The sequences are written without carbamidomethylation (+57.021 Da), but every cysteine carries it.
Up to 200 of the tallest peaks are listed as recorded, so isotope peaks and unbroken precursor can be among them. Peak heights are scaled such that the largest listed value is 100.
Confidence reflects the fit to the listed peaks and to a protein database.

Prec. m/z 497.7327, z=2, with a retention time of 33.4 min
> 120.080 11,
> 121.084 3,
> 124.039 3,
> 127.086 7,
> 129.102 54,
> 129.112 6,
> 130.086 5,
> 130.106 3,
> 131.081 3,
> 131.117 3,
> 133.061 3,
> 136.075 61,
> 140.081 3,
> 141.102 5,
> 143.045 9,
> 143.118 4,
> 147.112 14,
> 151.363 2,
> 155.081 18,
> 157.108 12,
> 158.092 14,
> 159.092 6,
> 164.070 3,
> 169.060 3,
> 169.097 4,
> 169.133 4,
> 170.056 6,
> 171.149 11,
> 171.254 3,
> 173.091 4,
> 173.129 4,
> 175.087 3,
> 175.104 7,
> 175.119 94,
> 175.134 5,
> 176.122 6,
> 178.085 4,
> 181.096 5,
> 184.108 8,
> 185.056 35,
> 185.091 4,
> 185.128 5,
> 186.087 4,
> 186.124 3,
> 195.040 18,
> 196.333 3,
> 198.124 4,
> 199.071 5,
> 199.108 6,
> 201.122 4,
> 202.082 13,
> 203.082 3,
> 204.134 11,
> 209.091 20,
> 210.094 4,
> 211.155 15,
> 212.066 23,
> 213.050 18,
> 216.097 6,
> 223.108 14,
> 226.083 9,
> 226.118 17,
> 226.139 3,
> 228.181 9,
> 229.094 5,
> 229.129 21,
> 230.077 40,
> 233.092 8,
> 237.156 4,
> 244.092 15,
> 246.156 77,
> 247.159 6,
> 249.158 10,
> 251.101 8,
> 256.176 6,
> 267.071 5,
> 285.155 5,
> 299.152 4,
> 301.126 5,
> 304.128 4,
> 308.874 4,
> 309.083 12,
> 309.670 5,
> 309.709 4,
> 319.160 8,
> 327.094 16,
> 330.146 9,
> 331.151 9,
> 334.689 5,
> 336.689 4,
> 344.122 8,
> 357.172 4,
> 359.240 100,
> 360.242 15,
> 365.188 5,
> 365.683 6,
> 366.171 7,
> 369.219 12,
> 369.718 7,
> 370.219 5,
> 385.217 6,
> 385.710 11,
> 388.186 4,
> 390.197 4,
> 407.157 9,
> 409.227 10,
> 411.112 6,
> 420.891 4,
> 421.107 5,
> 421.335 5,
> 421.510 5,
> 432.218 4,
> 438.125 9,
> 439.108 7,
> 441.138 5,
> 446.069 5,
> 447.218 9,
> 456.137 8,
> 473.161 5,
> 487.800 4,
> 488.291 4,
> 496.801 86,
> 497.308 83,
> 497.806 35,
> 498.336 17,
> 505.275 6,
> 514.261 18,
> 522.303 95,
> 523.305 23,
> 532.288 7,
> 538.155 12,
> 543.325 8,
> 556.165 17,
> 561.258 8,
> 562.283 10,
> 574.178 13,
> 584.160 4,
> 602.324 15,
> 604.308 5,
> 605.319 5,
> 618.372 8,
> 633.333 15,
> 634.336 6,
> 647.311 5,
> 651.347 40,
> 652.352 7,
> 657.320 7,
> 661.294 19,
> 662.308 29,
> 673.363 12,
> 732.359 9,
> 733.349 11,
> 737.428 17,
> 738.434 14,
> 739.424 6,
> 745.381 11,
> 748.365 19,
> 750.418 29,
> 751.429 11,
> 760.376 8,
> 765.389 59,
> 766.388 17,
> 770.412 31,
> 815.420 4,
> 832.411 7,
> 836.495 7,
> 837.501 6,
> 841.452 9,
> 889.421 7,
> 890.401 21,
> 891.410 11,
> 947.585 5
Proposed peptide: DNNEYIAR
Probability correct: 99%
Next best: nothing close
Formula: C41H63N13O16 | Explained intensity: 40% | Stretches of unproven order: D1-N2
Marked peaks:
- 175.119: y1
- 246.156: y2
- 359.240: y3
- 522.303: y4
- 651.347: y5
- 765.389: y6
- 230.077: b2
- 344.122: b3
- 473.161: b4
- 157.108: y1-H2O
- 158.092: y1-NH3
- 229.129: y2-NH3
- 505.275: y4-NH3
- 633.333: y5-H2O
- 748.365: y6-NH3
- 212.066: b2-H2O
- 213.050: b2-NH3
- 327.094: b3-NH3
- 456.137: b4-NH3
- 202.082: a2
- 185.128: internal IA
- 216.097: internal NE-CO
- 226.083: internal NE-H2O
- 229.094: internal NN
- 244.092: internal NE
- 407.157: internal NEY
- 136.075: imm Y
- 176.122: y1 M+1
- 247.159: y2 M+1
- 360.242: y3 M+1
- 523.305: y4 M+1
- 634.336: y5-H2O M+1
- 652.352: y5 M+1
- 766.388: y6 M+1

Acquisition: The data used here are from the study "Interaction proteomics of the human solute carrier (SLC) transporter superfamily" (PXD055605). Species sampled: Homo sapiens. Recorded for this sample: strain: HEK 293 Jump In T-REx; material: cells; genotype: overexpression of strep-HA-tagged SLC15A3; treatment: doxycycline induction; dose: 1 µg/mL doxycycline; time: 24 h induction; medium: high-glucose DMEM with 10% FBS; extract: StrepTactin affinity purification. The peptides come from proteins digested with trypsin. Acquired on Q Exactive with HCD.